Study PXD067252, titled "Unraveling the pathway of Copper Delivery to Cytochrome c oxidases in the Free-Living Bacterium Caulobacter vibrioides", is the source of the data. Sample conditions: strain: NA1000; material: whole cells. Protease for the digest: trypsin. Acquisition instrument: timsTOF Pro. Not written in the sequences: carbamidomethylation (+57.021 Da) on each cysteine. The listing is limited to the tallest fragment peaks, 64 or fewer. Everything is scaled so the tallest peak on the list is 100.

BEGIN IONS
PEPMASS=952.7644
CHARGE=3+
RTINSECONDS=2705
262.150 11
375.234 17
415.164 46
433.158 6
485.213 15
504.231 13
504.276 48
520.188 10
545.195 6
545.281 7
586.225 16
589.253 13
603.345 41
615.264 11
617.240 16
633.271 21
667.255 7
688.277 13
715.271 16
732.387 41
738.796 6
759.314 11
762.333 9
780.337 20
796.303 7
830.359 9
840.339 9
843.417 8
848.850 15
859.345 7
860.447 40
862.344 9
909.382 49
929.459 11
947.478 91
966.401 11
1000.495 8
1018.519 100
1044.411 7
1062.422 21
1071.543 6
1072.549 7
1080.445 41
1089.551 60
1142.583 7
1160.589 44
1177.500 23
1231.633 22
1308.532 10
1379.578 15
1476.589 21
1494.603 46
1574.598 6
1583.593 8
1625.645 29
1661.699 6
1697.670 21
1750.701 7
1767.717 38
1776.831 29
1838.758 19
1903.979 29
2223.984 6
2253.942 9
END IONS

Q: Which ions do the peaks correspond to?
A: y2 at 262.150, y3 at 375.234, y4 at 504.276, y5 at 603.345, y6 at 732.387, y7 at 860.447, y8 at 947.478, y9 at 1018.519, y10 at 1089.551, y10++ at 545.281, y11 at 1160.589, y12 at 1231.633, y17 at 1776.831, y21 at 2223.984, b5 at 504.231, b6 at 633.271, b7 at 780.337, b8 at 909.382, b9 at 966.401, b10 at 1080.445, b11 at 1177.500, b12 at 1308.532, b13 at 1379.578, b14 at 1494.603, b15 at 1625.645, b17 at 1767.717, b18 at 1838.758, b22 at 2253.942, y7-NH3 at 843.417, y8-H2O at 929.459, y9-H2O at 1000.495, y10-H2O at 1071.543, y11-H2O at 1142.583, b6-H2O at 615.264, b7-H2O at 762.333, b14-H2O at 1476.589, b17-NH3 at 1750.701, int. PMAD at 415.164, int. SSEE at 433.158, int. PMADMA at 617.240, y10-H2O isotope at 1072.549

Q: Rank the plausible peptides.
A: ISSSEEFEGNPMADMAAAASQEVELSR [almost certain]

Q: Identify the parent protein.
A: TonB accessory protein exbB (exbB, A0A0H3CAE9), residues 141 to 167.